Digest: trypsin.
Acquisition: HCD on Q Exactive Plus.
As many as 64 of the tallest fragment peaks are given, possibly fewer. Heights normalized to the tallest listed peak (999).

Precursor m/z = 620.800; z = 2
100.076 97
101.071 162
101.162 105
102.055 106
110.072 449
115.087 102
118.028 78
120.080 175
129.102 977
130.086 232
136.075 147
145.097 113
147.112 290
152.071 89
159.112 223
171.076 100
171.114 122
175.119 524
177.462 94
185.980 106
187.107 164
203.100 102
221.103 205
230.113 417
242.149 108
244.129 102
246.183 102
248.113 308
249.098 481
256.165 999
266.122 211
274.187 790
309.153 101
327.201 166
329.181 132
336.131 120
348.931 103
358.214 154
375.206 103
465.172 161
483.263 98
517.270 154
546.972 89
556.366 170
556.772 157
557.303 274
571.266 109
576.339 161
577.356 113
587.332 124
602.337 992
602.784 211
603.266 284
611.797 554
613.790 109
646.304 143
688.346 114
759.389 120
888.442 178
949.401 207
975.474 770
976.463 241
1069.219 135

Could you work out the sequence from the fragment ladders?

The precursor ion at m/z 620.800 carries charge 2+, so its neutral mass is 1239.585 Da.

y series, reading in from the C-terminus, initial value water plus a proton (19.018):
y1 175.119: +156.101 = R
y2 274.187: +99.068 = V
y4 517.270: +243.083 = possibly D + Q, or E + N, or G + W
y5 646.304: +129.034 = E
y6 759.389: +113.085 = L/I
y7 888.442: +129.053 = E
y8 975.474: +87.032 = S
From the final y ion to the full peptide (MH+): 265.12 = possibly H + Q

So far the sequence reads [gap 265.12]SELE[gap 243.083]VR, with masses in place of the unread parts. Read L as L or I.

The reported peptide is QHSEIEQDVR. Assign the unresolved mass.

The gap of 265.12 is QH, calculated 265.117.
The gap of 243.083 is QD, calculated 243.086.
Its calculated mass is 1239.584 Da, and the precursor gives 1239.585.

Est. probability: 0.99
Ions assigned: 274.187 y2, 975.474 y8, 611.797 precursor-H2O++, 175.119 y1, 249.098 b2-NH3, 110.072 imm(H), 248.113 b2-H2O, 266.122 b2, 949.401 b8-H2O, 888.442 y7, 101.071 a1, 465.172 b4-NH3, 556.772 y9++, 517.270 y4, 646.304 y5, 759.389 y6, 336.131 b3-NH3, 102.055 imm(E)